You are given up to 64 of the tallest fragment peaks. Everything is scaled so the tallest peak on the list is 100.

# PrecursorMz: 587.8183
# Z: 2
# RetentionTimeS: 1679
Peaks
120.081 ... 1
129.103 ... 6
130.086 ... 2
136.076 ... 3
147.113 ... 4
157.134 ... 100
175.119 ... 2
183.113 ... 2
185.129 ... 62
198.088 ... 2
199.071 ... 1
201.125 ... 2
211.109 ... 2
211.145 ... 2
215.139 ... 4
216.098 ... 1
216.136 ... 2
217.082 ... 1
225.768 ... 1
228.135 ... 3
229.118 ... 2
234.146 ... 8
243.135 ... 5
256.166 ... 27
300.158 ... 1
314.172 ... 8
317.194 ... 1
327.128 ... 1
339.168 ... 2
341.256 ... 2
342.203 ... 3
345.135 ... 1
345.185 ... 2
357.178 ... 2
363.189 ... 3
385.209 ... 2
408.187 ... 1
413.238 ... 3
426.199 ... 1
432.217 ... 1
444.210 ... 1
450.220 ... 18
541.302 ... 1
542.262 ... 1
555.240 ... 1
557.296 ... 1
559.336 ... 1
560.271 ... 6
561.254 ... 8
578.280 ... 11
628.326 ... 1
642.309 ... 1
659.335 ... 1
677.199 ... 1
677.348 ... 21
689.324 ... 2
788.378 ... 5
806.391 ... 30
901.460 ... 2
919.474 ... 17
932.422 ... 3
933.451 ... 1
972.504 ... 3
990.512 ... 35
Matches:
- AIALEVQSESK 0.99
Chemical formula: C50H87N13O19
Calculated mass: 1173.6241 Da
Precursor mass error: -1.8 ppm
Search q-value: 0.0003
Measured neutral mass: 1173.622 Da
Marked peaks: y1-H2O (129.103) | y1-NH3 (130.086) | y1 (147.113) | a2 (157.134) | b2 (185.129) | internal QS-H2O (198.088) | internal SE-H2O (199.071) | internal EV-CO (201.125) | internal EV-H2O (211.109) | internal LE-CO (215.139) | internal QS (216.098) | y2-H2O (216.136) | internal SE (217.082) | internal VQ (228.135) | internal EV (229.118) | y2 (234.146) | internal LE (243.135) | b3 (256.166) | internal ALE (314.172) | internal EVQ-H2O (339.168) | internal LEV (342.203) | internal EVQ (357.178) | y3 (363.189) | internal ALEV (413.238) | internal EVQS (444.210) | y4 (450.220) | y5-H2O (560.271) | y5-NH3 (561.254) | y5 (578.280) | y6-H2O (659.335) | y6 (677.348) | y7-H2O (788.378) | y7 (806.391) | y8-H2O (901.460) | y8 (919.474) | y9-H2O (972.504) | y9 (990.512)

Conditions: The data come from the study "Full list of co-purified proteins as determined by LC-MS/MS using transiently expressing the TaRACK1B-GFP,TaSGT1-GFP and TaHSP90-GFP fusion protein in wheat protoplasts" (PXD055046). The sample derives from Triticum aestivum. Protoplasts harvested 16 h after transfection, lysed, immunoprecipitated on beads, glycine elution; SDS lysis, overnight trypsin digestion, C18 desalting; nanoLC (Easy nLC) Q Exactive LC-MS/MS, data-dependent acquisition. Conditions of this sample: material: protoplasts; genotype: transient expression of TaSGT1-GFP; treatment: bait TaSGT1-GFP; time: 16 h after transfection; extract: immunoprecipitation eluate. Cleaved with trypsin. Fragmentation: HCD.